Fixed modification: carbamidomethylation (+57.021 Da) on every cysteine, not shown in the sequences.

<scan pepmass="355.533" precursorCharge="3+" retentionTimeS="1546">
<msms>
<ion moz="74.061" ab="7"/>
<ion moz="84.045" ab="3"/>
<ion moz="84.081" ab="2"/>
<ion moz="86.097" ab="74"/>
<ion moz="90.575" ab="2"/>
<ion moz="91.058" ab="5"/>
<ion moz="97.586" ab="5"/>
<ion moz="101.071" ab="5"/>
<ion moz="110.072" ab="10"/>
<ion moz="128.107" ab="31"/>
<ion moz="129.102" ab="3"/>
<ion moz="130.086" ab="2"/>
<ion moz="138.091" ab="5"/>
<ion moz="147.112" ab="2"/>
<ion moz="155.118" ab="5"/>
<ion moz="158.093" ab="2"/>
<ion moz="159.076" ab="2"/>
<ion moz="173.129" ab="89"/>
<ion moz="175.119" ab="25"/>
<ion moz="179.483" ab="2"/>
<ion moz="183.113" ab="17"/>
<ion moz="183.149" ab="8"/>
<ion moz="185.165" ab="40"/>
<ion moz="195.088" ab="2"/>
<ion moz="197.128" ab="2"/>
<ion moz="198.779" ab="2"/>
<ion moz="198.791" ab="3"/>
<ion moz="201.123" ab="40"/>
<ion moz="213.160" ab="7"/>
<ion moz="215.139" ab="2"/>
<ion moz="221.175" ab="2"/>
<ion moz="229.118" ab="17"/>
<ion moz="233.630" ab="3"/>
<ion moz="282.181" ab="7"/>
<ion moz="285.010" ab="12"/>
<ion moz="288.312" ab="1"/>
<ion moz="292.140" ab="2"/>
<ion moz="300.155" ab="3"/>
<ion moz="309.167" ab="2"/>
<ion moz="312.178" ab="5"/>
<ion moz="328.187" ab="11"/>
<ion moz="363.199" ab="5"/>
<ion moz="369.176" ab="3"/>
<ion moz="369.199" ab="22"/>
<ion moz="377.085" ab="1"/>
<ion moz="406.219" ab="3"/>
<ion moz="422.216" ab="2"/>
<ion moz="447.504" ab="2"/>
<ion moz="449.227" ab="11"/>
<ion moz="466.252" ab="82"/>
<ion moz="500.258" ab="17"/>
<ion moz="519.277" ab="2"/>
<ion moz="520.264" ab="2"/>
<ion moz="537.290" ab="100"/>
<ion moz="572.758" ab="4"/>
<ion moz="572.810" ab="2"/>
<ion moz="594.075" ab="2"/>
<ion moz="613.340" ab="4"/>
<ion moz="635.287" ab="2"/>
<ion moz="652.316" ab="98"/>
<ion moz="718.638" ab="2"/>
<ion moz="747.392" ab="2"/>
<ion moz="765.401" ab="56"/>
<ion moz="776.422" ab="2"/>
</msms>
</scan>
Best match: VTVIDAPGHR (confidence 0.99)
Explained intensity: 83%; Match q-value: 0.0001; Precursor neutral mass: 1063.577 Da; Order not shown by the fragments: V1-T2
Marked peaks:
74.061  T immonium
86.097  L/I immonium
110.072  H immonium
158.093  y1-17
173.129  a2
175.119  y1
183.113  b2-18
185.165  int(VI-28)
195.088  int(GH)
201.123  b2
213.160  int(VI)
229.118  int(ID)
233.630  y4(2+)
282.181  b3-18
292.140  int(PGH)
300.155  int(IDA)
312.178  y2
328.187  int(VID)
369.199  y3
449.227  y4-17
466.252  y4
520.264  y5-17
537.290  y5
635.287  y6-17
652.316  y6
747.392  y7-18
765.401  y7

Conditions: Taxon: Schistosoma mansoni. Experimental condition: material: esophageal fragment; time: adult, 45 days after mouse infection. Digest: trypsin.